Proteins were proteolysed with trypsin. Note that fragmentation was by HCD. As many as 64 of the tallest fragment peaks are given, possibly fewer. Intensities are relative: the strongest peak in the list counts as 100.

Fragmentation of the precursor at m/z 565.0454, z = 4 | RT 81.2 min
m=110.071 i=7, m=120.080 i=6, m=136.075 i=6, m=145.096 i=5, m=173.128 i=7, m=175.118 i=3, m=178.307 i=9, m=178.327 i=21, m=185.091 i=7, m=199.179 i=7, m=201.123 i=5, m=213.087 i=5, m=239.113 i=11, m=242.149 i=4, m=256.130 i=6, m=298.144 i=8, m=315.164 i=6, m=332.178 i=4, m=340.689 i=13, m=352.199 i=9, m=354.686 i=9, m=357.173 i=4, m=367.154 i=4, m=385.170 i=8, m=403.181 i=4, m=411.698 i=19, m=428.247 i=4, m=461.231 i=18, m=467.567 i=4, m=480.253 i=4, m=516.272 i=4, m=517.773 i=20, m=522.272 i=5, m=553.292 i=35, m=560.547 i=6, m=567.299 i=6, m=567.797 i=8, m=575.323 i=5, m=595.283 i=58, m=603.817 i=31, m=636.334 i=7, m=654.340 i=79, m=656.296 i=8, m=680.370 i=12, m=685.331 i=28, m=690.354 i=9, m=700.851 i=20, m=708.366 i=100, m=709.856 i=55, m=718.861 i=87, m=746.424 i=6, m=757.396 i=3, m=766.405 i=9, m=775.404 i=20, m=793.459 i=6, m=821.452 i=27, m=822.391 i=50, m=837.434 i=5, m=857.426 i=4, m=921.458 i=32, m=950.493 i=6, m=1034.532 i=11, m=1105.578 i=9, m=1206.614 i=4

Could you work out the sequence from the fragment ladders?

With a charge of 4+, the precursor at m/z 565.0454 amounts to 2256.152 Da as a neutral molecule.

y-ion series, C-terminus onward, starting at 19.018 (water plus a proton):
y1 175.118: +156.100 = R
y 522.272: +347.154 = a stretch of undetermined residues
y 685.331: +163.059 = Y
y 822.391: +137.060 = H
y 921.458: +99.067 = V
y 1034.532: +113.074 = L/I
y 1105.578: +71.046 = A
y 1206.614: +101.036 = T
Gap between the last y ion and the whole peptide (MH+): 1050.55 = a stretch of undetermined residues

The b-ion series, read from the N-terminus, with a start of 1.007 (one proton):
b2 239.113: +238.106 = possibly H + T (order not shown)
b3 352.199: +113.086 = L/I
b4 480.253: +128.054 = Q
b5 595.283: +115.030 = D
b6 708.366: +113.083 = L/I
b7 821.452: +113.086 = L/I
b8 950.493: +129.041 = E

Joining the ladders at b 950.493 and y 1206.614: 101.06 = T

That gives [238.106]LQDLLETTALVHY[347.154]R; these steps do not settle the rest. L = Leu or Ile.

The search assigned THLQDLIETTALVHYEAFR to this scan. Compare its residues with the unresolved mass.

238.106: TH, 238.107 by calculation
347.154: EAF, 347.148 by calculation
Peptide mass: 2256.154 Da (calculated).

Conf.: firm, 99%
Matched peaks: 110.07 H immonium | 120.08 F immonium | 136.08 Y immonium | 175.12 y1 | 239.11 b2 | 242.15 int LQ | 298.14 b5(2+) | 352.20 b3 | 354.69 b6(2+) | 357.17 int LQD | 403.18 y6-NH3(2+) | 411.70 y6(2+) | 461.23 y7(2+) | 480.25 b4 | 517.77 y8(2+) | 522.27 y4 | 553.29 y9(2+) | 560.55 p-H2O(4+) | 567.80 b10-H2O(2+) | 595.28 b5 | 603.82 y10(2+) | 654.34 y11(2+) | 680.37 a6 | 685.33 y5 | 690.35 b6-H2O | 708.37 b6 | 709.86 y12-H2O(2+) | 718.86 y12(2+) | 766.41 y13-H2O(2+) | 775.40 y13(2+) | 793.46 a7 | 821.45 b7 | 822.39 y6 | 921.46 y7 | 950.49 b8 | 1034.53 y8 | 1105.58 y9 | 1206.61 y10